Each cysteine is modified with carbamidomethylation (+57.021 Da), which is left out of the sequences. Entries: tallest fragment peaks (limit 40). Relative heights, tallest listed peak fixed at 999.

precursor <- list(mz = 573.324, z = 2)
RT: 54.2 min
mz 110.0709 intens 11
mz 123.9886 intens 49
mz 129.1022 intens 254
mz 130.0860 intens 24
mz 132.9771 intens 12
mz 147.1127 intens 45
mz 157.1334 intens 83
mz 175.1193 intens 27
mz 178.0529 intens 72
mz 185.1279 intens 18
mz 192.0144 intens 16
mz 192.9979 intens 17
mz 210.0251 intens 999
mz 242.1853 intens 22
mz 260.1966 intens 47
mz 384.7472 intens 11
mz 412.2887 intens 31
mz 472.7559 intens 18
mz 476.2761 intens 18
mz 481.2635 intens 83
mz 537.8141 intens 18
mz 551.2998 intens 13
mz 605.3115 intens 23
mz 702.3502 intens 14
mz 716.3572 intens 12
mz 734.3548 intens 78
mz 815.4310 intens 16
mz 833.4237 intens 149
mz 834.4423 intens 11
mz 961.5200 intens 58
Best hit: ALKEEVESLK 99%
Mods: none
Chemical formula: C50H88N12O18
Matched intensity: 36%
Protein match: CTTNBP2 N-terminal-like protein (Cttnbp2nl, Q99LJ0)
Species: Mus musculus
Neutral mass: 1144.633 Da
Stretches of unproven order: A1-L2, E4-V6, E7-S8
Peak identities:
129.1022  y1-18
130.0860  y1-17
147.1127  y1
157.1334  a2
185.1279  b2
242.1853  y2-18
260.1966  y2
476.2761  y4
481.2635  y8^2
833.4237  y7
961.5200  y8

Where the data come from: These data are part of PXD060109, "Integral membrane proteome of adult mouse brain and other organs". The sample was prepared from Mus musculus. Sample conditions: genotype: wild type; material: spleen; extract: integral membrane fraction (carbonate-extracted); time: adult. Digest: trypsin.